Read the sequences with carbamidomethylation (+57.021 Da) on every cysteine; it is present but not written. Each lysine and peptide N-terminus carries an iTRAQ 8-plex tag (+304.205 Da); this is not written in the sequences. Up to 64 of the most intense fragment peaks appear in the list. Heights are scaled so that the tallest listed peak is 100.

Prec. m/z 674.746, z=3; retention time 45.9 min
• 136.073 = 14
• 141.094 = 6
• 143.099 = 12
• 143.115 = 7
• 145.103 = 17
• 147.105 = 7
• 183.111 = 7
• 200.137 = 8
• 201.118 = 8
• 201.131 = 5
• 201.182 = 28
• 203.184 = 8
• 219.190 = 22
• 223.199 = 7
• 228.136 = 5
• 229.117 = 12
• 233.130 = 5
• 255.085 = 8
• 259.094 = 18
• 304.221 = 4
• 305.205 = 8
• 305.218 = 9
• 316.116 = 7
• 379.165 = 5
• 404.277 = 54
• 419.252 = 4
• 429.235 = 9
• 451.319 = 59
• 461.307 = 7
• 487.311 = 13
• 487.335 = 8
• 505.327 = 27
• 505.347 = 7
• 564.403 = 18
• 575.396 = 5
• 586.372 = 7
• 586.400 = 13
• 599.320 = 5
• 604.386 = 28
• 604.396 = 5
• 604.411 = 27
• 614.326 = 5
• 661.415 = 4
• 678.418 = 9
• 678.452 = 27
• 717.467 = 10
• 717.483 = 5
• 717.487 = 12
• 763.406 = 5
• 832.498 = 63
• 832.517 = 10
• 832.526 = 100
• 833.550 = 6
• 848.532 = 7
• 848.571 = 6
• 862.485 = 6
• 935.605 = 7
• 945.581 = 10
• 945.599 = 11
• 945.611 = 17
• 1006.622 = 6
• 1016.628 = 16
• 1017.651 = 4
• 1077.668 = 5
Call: VTVLDLAASGINLK
Match confidence: 0.99
Modified residues: only the fixed ones; Calculated monoisotopic mass: 2021.2346 Da; Matched intensity: 30%; Bond coverage: 10 of 13; Protein's organism: Arachis hypogaea
Peak identities: 404.28 (b(1)+), 429.24 (int. TVLD), 451.32 (y(1)+), 487.31 (b(2)-H2O+), 505.33 (b(2)+), 564.40 (y(2)+), 604.40 (b(3)+), 661.42 (y(3)-NH3+), 678.45 (y(3)+), 717.48 (b(4)+), 832.52 (b(5)+), 945.60 (b(6)+), 1006.62 (y(7)+), 1016.63 (b(7)+), 1077.67 (y(8)+)

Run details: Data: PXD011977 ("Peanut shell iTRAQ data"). The sample is from Arachis hypogaea. Recorded for this sample: run type: fraction series; material: shell; extract: high-pH reversed-phase peptide fraction; itraq channels: mixed treatment conditions. The enzyme used for digestion was trypsin. The mass spectrometer was TripleTOF 5600.